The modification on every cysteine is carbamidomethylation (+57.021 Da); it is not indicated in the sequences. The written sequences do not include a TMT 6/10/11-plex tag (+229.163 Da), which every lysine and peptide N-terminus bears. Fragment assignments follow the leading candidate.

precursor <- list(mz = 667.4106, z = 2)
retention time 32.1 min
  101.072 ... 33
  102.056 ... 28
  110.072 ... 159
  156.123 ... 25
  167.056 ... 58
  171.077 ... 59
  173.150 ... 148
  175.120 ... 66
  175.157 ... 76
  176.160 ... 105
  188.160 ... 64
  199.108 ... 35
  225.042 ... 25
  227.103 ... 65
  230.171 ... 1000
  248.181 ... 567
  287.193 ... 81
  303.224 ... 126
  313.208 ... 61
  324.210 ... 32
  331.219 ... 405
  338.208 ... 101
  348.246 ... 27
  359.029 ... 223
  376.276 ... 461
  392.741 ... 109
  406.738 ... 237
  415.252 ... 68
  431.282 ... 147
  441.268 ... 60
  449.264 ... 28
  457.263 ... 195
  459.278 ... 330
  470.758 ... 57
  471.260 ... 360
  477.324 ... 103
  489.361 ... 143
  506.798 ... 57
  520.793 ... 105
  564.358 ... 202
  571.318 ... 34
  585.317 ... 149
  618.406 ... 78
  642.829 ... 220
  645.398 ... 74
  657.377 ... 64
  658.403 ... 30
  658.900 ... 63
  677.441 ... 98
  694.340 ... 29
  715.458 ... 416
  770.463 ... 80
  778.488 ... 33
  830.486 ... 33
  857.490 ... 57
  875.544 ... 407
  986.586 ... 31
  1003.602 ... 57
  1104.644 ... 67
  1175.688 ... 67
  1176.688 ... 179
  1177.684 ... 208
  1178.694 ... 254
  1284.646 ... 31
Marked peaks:
  101.07 Imm-Q
  230.17 cleaved tag
  303.22 a1
  331.22 b1
  376.28 y1
  431.28 a2
  441.27 b2-H2O
  459.28 b2
  477.32 y2
  564.36 y3
  657.38 b4
  658.40 prec-H2O^2
  658.90 prec-NH3^2
  677.44 y4
  770.46 b5
  778.49 y5
  857.49 b6
  875.54 y6
  1003.60 y7
Proposed peptide: TQPTLSTK
How sure: confident, 99%
PTMs: only the fixed ones; Chemical formula: C53[13C]8H106N12[15N]2O18; Mass error: +3.6 ppm; Backbone bonds with an ion: 7 of 7; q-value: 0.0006; Source protein: Si:ch211-11k18.4 (si:ch211-11k18.4, I3KTI8); Organism: Oreochromis niloticus; Measured neutral mass: 1332.807 Da; Stretches of unproven order: none

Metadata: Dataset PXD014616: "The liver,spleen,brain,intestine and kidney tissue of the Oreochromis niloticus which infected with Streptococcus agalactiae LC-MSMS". Source species: Oreochromis niloticus niloticus. Digested with trypsin. Fragmentation by HCD; spectra measured on Q Exactive.